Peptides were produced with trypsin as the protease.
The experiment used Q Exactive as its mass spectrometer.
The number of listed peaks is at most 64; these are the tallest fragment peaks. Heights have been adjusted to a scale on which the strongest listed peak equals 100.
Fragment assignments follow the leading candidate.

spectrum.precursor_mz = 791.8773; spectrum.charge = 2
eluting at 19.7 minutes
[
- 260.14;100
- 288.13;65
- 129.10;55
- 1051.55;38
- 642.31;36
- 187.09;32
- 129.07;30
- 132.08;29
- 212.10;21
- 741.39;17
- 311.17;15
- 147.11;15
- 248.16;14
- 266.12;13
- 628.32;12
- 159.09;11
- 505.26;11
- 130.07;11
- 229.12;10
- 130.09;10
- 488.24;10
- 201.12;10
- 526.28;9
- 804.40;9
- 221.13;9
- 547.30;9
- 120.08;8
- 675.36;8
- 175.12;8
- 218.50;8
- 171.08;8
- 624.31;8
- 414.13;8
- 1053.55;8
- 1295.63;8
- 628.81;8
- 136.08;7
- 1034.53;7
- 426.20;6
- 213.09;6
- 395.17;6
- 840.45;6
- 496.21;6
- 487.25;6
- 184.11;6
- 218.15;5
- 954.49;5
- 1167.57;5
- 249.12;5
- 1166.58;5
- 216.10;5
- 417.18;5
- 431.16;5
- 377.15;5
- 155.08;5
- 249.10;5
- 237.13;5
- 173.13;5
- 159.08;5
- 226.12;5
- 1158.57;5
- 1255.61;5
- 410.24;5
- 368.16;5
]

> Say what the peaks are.
129.10 is y1-H2O, 130.09 is y1-NH3, 147.11 is y1, 159.09 is W immonium, 184.11 is int(PN-CO), 212.10 is int(PN), 213.09 is int(DP), 248.16 is y2, 260.14 is a2, 266.12 is int(HQ), 288.13 is b2, 311.17 is int(PNV), 377.15 is int(HQE-H2O), 395.17 is int(HQE), 410.24 is int(PNVV), 417.18 is b3, 426.20 is int(DPNV), 431.16 is int(WED), 487.25 is y4-H2O, 488.24 is y4-NH3, 496.21 is int(HQET), 505.26 is y4, 526.28 is y9^2, 547.30 is int(PNVVH), 624.31 is y5-H2O, 642.31 is y5, 741.39 is y6, 840.45 is y7, 954.49 is y8, 1034.53 is y9-NH3, 1051.55 is y9, 1166.58 is y10, 1167.57 is y10 iso1, 1295.63 is y11

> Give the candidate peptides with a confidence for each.
TWEDPNVVHQETK (firm, 99%)

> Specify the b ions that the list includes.
b2 and b3.

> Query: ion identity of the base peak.
m/z 260.14 = a2; the first 2 residues (TW), charge 1+, minus CO.

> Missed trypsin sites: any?
None.

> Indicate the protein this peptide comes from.
Inorganic pyrophosphatase (AA0117_g6906, A0A177DNM8, Alternaria alternata), residues 100 to 112.